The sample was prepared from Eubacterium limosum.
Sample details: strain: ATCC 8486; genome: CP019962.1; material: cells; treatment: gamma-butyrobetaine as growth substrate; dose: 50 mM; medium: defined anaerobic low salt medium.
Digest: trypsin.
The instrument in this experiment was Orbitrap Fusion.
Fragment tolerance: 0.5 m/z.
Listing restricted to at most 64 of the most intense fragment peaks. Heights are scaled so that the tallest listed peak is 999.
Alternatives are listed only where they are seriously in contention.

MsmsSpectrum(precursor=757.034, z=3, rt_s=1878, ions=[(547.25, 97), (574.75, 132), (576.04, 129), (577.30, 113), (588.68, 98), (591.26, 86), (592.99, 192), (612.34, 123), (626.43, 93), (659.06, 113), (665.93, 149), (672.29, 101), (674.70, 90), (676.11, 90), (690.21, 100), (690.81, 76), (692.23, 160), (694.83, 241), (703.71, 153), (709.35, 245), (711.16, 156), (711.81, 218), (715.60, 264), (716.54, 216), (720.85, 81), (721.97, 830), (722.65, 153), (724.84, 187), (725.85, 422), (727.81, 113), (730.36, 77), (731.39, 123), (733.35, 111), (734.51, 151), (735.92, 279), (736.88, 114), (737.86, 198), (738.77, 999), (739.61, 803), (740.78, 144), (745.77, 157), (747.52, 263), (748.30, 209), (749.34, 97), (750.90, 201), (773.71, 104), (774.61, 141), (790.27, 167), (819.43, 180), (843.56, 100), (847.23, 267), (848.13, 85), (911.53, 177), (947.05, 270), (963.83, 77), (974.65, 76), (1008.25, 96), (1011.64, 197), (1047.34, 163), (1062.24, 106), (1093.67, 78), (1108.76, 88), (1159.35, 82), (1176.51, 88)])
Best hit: NDHTAVIENVEEVELEAETK [very strong]
Mods: none | Calculated mass: 2268.0758 Da | Bond coverage: 8 of 19 | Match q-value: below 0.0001 | Measured neutral mass: 2268.080 Da | Stretches of unproven order: N1-V10, E18-K20
Annotation: 547.25 is b10++ | 577.30 is y5+ | 588.68 is y10++ | 676.11 is b12++ | 690.21 is y6+ | 725.85 is b13++ | 790.27 is b14++ | 819.43 is y7+ | 911.53 is b16++ | 947.05 is b17++ | 1047.34 is y9+ | 1093.67 is b10+ | 1176.51 is y10+